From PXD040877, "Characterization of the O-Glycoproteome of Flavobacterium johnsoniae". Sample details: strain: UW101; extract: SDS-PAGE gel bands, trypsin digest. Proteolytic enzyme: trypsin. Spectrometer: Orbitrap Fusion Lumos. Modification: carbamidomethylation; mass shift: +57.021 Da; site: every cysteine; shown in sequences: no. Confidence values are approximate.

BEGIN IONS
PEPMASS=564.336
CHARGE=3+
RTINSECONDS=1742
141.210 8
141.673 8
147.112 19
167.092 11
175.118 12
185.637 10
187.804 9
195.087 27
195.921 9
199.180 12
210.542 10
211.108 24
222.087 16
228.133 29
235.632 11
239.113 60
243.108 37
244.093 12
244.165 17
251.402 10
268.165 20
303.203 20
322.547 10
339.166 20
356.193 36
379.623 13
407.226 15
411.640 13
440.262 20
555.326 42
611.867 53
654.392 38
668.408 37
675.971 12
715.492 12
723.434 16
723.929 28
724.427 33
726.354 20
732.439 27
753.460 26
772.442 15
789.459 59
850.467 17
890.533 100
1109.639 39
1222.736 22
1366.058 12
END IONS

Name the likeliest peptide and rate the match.
INQLLGGNKVTLHGVK [99%]

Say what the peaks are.
789.459 y15^2
611.867 y12^2
555.326 y11^2
1109.639 y11
654.392 y6
668.408 y13^2
243.108 internal-NQ
356.193 b3
724.427 y14-NH3^2 M+1
228.133 b2
723.929 y14-NH3^2
732.439 y14^2
195.087 internal-HG
753.460 y7
211.108 b2-NH3
1222.736 y12
303.203 y3
440.262 y4
339.166 b3-NH3
147.112 y1
723.434 y14-H2O^2
167.092 internal-HG-CO

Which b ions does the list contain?
b2 and b3.

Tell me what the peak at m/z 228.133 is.
The ion at m/z 228.133 is b2, corresponding to the first 2 residues (IN), charge 1+.

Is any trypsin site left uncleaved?
1, located after K9.